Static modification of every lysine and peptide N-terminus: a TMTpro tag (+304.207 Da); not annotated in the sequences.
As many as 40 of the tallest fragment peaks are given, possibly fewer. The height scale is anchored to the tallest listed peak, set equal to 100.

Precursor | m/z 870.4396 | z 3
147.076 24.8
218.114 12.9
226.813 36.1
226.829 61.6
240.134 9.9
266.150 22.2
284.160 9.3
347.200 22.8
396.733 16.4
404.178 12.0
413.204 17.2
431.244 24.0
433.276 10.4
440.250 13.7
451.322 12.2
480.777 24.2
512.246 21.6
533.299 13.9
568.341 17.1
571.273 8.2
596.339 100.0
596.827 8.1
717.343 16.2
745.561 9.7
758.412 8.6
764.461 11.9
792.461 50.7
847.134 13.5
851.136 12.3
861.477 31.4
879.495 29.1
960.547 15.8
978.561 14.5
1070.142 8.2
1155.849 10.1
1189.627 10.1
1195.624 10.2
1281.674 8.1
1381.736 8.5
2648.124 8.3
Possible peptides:
  AGYPVSVSSGATPAASNAPSVESAQ (high, 90%)
Modified residues: only the fixed ones; Molecular formula: C105[13C]7H178N28[15N]2O41; Calculated mass: 2608.2941 Da; Mass error: +1.1 ppm; Matched intensity: 56%; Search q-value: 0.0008; Observed mass: 2608.297 Da; Cleavage: one end was not made by the enzyme
Peaks accounted for: [(596.34, "b3+"), (792.46, "b5+"), (861.48, "b6-H2O+"), (879.50, "b6+"), (147.08, "y1+"), (266.15, "int(PVS-H2O)"), (512.25, "int(PAASNA)"), (413.20, "int(PSVE)"), (568.34, "a3+"), (717.34, "y7+"), (960.55, "b7-H2O+"), (978.56, "b7+"), (218.11, "y2+"), (764.46, "a5+"), (433.28, "b2+"), (240.13, "int(PAA)"), (284.16, "int(PVS)"), (1381.74, "b12+"), (571.27, "int(PSVESA)")]

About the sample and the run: Cleaved with trypsin. Acquired on Orbitrap Fusion Lumos.